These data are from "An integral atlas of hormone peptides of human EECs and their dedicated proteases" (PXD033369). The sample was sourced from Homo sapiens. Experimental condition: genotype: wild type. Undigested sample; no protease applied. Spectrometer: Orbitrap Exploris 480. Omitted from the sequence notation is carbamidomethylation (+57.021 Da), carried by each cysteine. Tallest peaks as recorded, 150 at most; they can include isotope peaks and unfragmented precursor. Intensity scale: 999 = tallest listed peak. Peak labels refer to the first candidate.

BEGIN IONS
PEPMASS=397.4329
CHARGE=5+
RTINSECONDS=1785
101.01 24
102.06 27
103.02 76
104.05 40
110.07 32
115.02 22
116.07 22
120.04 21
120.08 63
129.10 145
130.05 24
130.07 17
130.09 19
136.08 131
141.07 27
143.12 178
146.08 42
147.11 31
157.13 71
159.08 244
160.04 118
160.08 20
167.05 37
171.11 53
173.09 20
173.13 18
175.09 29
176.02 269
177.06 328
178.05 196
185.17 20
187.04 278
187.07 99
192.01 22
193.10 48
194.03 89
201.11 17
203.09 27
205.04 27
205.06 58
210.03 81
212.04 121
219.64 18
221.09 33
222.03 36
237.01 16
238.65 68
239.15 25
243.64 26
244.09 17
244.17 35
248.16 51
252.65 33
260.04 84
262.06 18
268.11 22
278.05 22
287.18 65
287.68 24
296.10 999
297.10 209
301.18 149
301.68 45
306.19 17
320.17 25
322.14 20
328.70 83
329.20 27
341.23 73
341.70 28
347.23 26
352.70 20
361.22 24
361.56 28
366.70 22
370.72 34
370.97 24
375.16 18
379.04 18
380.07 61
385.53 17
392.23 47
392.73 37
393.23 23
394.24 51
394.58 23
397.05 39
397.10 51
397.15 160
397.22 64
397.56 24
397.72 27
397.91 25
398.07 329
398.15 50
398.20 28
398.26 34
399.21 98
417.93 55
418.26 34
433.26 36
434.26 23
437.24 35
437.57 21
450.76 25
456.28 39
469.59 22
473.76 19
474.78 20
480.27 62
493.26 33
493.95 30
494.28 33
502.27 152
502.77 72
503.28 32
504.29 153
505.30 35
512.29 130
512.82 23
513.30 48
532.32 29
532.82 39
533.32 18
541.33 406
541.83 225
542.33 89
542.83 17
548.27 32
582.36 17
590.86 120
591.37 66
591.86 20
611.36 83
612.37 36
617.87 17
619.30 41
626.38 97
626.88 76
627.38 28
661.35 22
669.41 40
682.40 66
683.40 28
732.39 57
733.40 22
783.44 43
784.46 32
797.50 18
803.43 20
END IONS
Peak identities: 147.11 y1 +K, 248.16 y2 +T, 347.23 y3 +V, 669.41 y6 +GHK, 797.50 y7 +K, 456.28 y8(2+) +N, 512.82 y9(2+) +L, 541.33 y10(2+) +G, 361.22 y10(3+), 590.86 y11(2+) +V, 394.24 y11(3+), 626.38 y12(2+) +A, 417.93 y12(3+), 493.95 y14(3+) +PM, 341.23 b3 +ALR, 504.29 b4 +Y, 252.65 b4(2+), 301.18 b5(2+) +P, 732.39 b6 +M, 366.70 b6(2+), 803.43 b7 +A, 480.27 b9(2+) +VG, 129.10 y1-H2O, 130.09 y1-NH3, 116.07 y2-NH3(2+), 532.32 y10-H2O(2+), 532.82 y10-NH3(2+), 617.87 y12-NH3(2+), 157.13 a2, 399.21 internal-PMAV, 433.26 internal-LRY, 548.27 internal-RYPM, 104.05 imm. M, 110.07 imm. H, 136.08 imm. Y, 301.68 b5(2+) M+1, 361.56 y10(3+) M+1, 394.58 y11(3+) M+1, 418.26 y12(3+) M+1, 494.28 y14(3+) M+1, 505.30 b4 M+1, 533.32 y10-NH3(2+) M+1, 541.83 y10(2+) M+1, 542.33 y10(2+) M+2, 542.83 y10(2+) M+3, 591.37 y11(2+) M+1, 591.86 y11(2+) M+2, 626.88 y12(2+) M+1, 627.38 y12(2+) M+2
Candidates:
1. ALRYPMAVGLNKGHKVTK	secure, 99%
Mods: none
Theoretical neutral mass: 1982.1248 Da
Mass error: +1.7 ppm
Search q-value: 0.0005
Taxon: Homo sapiens
Measured neutral mass: 1982.128 Da
Residues whose order the peaks leave open: A1-R3, G13-K15